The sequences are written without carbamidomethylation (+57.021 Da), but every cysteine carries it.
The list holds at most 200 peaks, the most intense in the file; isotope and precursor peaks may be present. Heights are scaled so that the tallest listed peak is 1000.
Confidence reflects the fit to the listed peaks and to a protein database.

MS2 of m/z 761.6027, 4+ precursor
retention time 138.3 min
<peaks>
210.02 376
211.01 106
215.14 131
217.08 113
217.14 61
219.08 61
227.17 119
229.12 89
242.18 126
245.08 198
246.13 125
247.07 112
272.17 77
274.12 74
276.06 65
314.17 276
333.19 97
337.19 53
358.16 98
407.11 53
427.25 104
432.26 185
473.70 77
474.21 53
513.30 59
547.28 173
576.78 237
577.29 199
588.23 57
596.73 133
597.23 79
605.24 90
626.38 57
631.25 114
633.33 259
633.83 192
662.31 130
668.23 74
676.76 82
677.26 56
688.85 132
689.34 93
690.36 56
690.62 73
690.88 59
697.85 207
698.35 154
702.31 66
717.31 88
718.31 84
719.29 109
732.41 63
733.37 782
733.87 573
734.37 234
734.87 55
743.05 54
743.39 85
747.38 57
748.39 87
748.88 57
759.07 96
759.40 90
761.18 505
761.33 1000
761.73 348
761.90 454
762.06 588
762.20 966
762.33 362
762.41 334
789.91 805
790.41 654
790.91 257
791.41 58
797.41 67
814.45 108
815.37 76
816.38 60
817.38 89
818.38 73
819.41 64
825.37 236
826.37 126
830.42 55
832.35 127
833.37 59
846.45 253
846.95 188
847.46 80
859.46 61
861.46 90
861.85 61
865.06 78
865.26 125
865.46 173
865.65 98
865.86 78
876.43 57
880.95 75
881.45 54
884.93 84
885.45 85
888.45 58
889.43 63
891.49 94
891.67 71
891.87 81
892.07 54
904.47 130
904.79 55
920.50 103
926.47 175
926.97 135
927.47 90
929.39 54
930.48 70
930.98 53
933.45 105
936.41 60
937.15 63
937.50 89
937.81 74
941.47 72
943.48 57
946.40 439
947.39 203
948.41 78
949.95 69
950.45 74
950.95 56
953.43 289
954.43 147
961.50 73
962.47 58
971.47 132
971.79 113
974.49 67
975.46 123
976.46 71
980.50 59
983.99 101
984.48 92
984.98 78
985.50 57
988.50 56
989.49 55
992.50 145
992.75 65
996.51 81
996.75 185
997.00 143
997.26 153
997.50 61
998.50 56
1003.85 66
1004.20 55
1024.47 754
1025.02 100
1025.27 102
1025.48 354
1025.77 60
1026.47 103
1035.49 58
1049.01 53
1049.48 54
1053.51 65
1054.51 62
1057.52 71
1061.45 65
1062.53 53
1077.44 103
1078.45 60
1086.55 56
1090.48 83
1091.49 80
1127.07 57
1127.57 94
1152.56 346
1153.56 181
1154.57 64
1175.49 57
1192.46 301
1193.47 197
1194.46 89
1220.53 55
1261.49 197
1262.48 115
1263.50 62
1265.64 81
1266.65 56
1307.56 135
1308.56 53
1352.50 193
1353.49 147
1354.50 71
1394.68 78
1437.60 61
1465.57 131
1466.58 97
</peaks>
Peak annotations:
| m/z | ion |
|---|---|
| 333.19 | y3 |
| 432.26 | y4 |
| 547.28 | y5 |
| 662.31 | y6 |
| 825.37 | y7 |
| 953.43 | y8 |
| 1024.47 | y9 |
| 1152.56 | y10 |
| 576.78 | y10^2+ |
| 1265.64 | y11 |
| 633.33 | y11^2+ |
| 1394.68 | y12 |
| 697.85 | y12^2+ |
| 733.37 | y13^2+ |
| 789.91 | y14^2+ |
| 846.45 | y15^2+ |
| 926.47 | y16^2+ |
| 983.99 | y17^2+ |
| 247.07 | b2 |
| 946.40 | b8 |
| 473.70 | b8^2+ |
| 1077.44 | b9 |
| 1192.46 | b10 |
| 596.73 | b10^2+ |
| 1352.50 | b11 |
| 676.76 | b11^2+ |
| 1465.57 | b12 |
| 936.41 | y8-17 |
| 688.85 | y12-18^2+ |
| 975.46 | y17-17^2+ |
| 219.08 | a2 |
| 227.17 | int II |
| 229.12 | int DL |
| 242.18 | int IK |
| 246.13 | int CI-28 |
| 274.12 | int CI |
| 276.06 | int DC |
| 314.17 | int IAE |
| 407.11 | int MDC |
| 427.25 | int IIAE |
| 474.21 | b8^2+ 13C |
| 577.29 | y10^2+ 13C |
| 597.23 | b10^2+ 13C |
| 633.83 | y11^2+ 13C |
| 677.26 | b11^2+ 13C |
| 698.35 | y12^2+ 13C |
| 733.87 | y13^2+ 13C |
| 734.37 | y13^2+ 13C2 |
| 734.87 | y13^2+ 13C3 |
| 790.41 | y14^2+ 13C |
| 790.91 | y14^2+ 13C2 |
| 791.41 | y14^2+ 13C3 |
| 826.37 | y7 13C |
| 846.95 | y15^2+ 13C |
| 847.46 | y15^2+ 13C2 |
| 926.97 | y16^2+ 13C |
| 927.47 | y16^2+ 13C2 |
| 954.43 | y8 13C |
| 984.48 | y17^2+ 13C |
| 984.98 | y17^2+ 13C2 |
| 1025.48 | y9 13C |
| 1078.45 | b9 13C |
| 1153.56 | y10 13C |
| 1154.57 | y10 13C2 |
| 1193.47 | b10 13C |
| 1266.65 | y11 13C |
| 1353.49 | b11 13C |
| 1354.50 | b11 13C2 |
| 1466.58 | b12 13C |
Putative IDs:
1. MDNSRDLNMDCIIAEIKAQYDDVASR 99%
Molecular formula: C124H203N37O46S3
Calculated mass: 3042.3845 Da
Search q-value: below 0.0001
Protein: Keratin, type II cuticular Hb5 (KRT85, P78386)
Species: Homo sapiens
Order not shown by the fragments: M1-D2, N3-N8, A24-R26

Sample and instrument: Species listed for the study: Homo sapiens and Mus musculus. Enzymatic digestion was performed using trypsin. Instrument = Q Exactive.